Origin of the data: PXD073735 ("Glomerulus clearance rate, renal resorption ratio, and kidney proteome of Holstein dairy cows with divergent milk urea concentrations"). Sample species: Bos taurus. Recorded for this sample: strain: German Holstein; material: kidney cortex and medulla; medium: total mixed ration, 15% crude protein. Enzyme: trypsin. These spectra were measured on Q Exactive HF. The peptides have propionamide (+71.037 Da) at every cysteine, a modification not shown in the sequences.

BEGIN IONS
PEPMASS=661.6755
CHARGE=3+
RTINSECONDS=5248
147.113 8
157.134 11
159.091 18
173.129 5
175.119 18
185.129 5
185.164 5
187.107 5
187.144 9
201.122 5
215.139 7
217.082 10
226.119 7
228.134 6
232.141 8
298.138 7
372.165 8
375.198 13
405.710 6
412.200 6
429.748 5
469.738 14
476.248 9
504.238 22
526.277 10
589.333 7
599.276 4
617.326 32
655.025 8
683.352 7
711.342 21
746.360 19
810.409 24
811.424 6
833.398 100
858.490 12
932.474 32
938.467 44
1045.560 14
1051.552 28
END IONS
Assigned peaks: 175.119 y1 +R, 375.198 y3 +AE, 504.238 y4 +E, 617.326 y5 +L, 746.360 y6 +E, 833.398 y7 +S, 932.474 y8 +V, 1045.560 y9 +L, 372.165 b3 +FSH, 711.342 b6 +PEI, 810.409 b7 +V, 405.710 b7 2+, 938.467 b8 +Q, 469.738 b8 2+, 1051.552 b9 +L, 526.277 b9 2+, 683.352 a6, 187.107 VS internal, 217.082 SE internal, 228.134 VQ internal
Possible peptides: {"FSHPEIVQLVSELEAER": "firm"}
Formula: C88H139N23O29
Error: -3.1 ppm
Cleavages seen: 11 of 16
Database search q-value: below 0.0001
Source protein: 5'-deoxynucleotidase HDDC2 (HDDC2, Q0P565)